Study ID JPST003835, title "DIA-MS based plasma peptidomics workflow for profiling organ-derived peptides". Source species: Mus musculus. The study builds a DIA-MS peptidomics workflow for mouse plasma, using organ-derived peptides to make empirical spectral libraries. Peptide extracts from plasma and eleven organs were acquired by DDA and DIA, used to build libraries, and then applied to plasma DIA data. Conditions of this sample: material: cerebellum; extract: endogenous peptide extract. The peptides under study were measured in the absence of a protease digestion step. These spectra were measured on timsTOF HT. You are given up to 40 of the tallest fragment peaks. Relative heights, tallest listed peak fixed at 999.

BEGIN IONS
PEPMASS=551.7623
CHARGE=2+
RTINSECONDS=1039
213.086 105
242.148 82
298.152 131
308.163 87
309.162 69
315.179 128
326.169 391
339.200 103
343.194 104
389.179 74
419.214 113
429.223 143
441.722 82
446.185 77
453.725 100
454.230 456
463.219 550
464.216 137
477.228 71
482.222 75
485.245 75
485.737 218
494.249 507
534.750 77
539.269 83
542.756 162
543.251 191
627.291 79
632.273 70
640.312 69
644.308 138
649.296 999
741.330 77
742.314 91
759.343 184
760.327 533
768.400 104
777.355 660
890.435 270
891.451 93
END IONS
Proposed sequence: DPLQWKNSD [99%]
Chemical formula: C48H71N13O17
Monoisotopic mass: 1101.5091 Da
Intensity explained: 81%
Backbone bonds with an ion: 8 of 8
Order not fixed by the main ion series: none
Fragment annotation: 213.086 [b_2], 242.148 [internal LQ], 308.163 [b_3-H2O], 315.179 [internal WK], 326.169 [b_3], 339.200 [internal PLQ], 389.179 [y_6++], 429.223 [internal WKN], 441.722 [b_7++], 446.185 [y_4-NH3], 454.230 [b_4], 463.219 [y_4], 485.245 [b_8++], 485.737 [y_8-NH3++], 494.249 [y_8++], 542.756 [precursor-H2O++], 543.251 [precursor-NH3++], 632.273 [y_5-NH3], 640.312 [b_5], 649.296 [y_5], 759.343 [y_6-H2O], 760.327 [y_6-NH3], 768.400 [b_6], 777.355 [y_6], 890.435 [y_7]